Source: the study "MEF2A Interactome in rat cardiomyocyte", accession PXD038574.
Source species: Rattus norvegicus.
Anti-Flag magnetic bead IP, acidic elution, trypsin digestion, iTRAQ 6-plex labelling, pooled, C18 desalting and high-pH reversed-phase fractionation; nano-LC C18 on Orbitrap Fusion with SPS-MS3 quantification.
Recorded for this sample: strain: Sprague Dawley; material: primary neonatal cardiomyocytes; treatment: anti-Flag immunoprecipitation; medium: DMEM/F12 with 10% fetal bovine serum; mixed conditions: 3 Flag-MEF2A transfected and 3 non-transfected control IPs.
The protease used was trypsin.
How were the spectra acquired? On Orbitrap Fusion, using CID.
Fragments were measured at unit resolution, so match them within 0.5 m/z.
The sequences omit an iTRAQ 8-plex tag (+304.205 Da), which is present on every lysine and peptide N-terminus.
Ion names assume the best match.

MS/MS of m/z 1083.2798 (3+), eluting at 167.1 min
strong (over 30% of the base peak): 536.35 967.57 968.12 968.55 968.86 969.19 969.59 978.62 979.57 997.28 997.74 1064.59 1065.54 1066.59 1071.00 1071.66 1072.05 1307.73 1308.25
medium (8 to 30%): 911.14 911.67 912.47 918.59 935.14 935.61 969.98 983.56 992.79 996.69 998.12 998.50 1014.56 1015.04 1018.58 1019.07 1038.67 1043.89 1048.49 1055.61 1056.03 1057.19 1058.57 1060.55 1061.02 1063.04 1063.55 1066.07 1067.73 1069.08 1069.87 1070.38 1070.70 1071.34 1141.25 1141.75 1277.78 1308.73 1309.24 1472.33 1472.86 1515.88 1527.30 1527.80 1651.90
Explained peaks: y5 = 967.57 | b14++ = 1056.03 | b11++ = 935.61 | b16++ = 1141.25
Leading candidate: AIEALKEFN(+0.98)EDGALAVLQQFK
Probability correct: 0.20
Alternatives: AIEALKEFNEDGALAVLQQFK with an M+1 precursor, 0.10
Measured neutral mass: 3246.818 Da